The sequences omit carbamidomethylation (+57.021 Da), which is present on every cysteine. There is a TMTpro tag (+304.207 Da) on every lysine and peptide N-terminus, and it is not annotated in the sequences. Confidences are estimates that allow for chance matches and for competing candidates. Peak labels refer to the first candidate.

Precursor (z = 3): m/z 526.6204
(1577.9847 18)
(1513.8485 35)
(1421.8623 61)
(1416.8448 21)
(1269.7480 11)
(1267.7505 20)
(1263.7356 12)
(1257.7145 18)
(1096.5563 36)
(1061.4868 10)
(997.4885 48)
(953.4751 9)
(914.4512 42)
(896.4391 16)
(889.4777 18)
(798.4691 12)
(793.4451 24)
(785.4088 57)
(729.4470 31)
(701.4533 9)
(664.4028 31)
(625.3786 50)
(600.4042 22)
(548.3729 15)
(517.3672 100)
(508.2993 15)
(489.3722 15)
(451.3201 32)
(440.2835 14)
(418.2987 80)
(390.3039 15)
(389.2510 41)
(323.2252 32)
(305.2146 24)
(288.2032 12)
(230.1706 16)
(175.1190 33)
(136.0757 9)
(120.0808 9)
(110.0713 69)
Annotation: H immonium at 110.0713, y1 at 175.1190, y2 at 288.2032, tag ion at 305.2146, y3 at 389.2510, a1 at 390.3039, b1 at 418.2987, a2 at 489.3722, y4-18 at 508.2993, b2 at 517.3672, b3-64 at 600.4042, y5 at 625.3786, b3 at 664.4028, b4-64 at 729.4470, y6 at 785.4088, b4 at 793.4451, b5-64 at 889.4777, y7-18 at 896.4391, y7 at 914.4512, b5 at 953.4751, y8-64 at 997.4885, y8 at 1061.4868, y9-64 at 1096.5563
Plausible peptides:
1) LVM[Oxidation]ECVHTLR | 0.99
Modifications: oxidation on M3; Precursor error: +0.2 ppm; Intensity explained: 70%; Cleavages seen: 8 of 9; Protein's organism: Rattus norvegicus; Observed mass: 1576.839 Da; Order not fixed by the main ion series: V6-H7

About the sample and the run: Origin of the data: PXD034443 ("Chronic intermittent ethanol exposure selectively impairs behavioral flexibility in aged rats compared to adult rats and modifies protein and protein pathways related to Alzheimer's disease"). The sample was prepared from Rattus norvegicus. Sample conditions: material: hippocampus; time: young adult (8 weeks old at start); tmt mix: ethanol gavage and water gavage rats; fraction: 2. Proteolysis was carried out with trypsin. These spectra were measured on Q Exactive HF.